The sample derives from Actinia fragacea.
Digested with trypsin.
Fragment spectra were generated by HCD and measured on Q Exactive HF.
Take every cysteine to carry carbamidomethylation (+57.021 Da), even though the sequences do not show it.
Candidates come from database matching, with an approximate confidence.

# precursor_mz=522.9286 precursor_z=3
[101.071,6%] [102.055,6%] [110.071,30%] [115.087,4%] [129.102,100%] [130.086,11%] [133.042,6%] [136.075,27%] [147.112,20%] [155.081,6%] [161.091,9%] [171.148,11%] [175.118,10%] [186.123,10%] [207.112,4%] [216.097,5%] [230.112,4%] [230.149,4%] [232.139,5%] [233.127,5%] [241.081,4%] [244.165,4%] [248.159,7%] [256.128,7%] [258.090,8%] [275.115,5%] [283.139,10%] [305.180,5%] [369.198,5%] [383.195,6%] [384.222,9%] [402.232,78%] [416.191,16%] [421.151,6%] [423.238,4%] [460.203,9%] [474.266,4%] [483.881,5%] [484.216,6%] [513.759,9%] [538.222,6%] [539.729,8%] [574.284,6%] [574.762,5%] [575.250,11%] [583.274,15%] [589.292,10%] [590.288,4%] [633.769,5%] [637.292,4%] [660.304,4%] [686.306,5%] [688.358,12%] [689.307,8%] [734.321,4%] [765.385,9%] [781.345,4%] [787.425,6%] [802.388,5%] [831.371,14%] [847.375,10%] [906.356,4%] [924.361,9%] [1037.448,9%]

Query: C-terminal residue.
K, lysine.

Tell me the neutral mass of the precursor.
1565.764 Da, i.e. (m/z − 1.00728) × 3.

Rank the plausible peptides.
KLEEQHLN[+0.9840]GDPGTK
Posterior probability: 99%

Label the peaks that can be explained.
immonium Q 101.07
immonium E 102.06
immonium H 110.07
y1-H2O 129.10
y1-NH3 130.09
y1 147.11
y2-H2O 230.15
y2 248.16
PGT internal 256.13
y3 305.18
b6 2+ 383.20
y4-H2O 384.22
y4 402.23
y6 574.28
b10-NH3 2+ 574.76
b10 2+ 583.27
y7 689.31
b6 765.39
y8 802.39

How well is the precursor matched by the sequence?
A theoretical m/z of 522.9301 puts the error at -2.9 ppm.